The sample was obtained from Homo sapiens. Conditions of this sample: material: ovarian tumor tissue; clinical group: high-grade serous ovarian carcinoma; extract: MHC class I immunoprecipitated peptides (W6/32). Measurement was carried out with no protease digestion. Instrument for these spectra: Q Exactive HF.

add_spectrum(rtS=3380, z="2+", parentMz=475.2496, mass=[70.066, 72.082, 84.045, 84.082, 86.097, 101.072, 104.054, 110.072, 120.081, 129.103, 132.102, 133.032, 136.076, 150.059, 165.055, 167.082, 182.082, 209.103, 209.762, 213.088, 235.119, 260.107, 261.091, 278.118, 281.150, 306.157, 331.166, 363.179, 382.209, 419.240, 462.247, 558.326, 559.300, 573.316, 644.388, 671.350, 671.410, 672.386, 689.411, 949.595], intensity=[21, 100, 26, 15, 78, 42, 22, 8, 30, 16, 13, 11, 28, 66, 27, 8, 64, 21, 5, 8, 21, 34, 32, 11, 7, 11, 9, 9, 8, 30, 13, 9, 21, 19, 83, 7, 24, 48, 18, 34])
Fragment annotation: 150.059 is y1 | 278.118 is y2 | 419.240 is b4 | 573.316 is b6 | 672.386 is b7 | 260.107 is y2-H2O | 261.091 is y2-NH3 | 644.388 is a7 | 209.103 is internal HA | 235.119 is internal PH | 306.157 is internal PHA | 363.179 is internal HAPG | 382.209 is internal PGVQ | 559.300 is internal PHAPGV | 70.066 is imm. P | 72.082 is imm. V | 84.045 is imm. Q-NH3 | 86.097 is imm. L/I | 101.072 is imm. Q | 104.054 is imm. M | 110.072 is imm. H
Call: LPHAPGVQM
Assignment confidence: 90%
Modifications: none
Formula: C42H68N12O11S
Theoretical neutral mass: 948.4851 Da
Bonds covered: 4 of 8
Precursor neutral mass: 948.485 Da
Order not shown by the fragments: L1-A4, P5-G6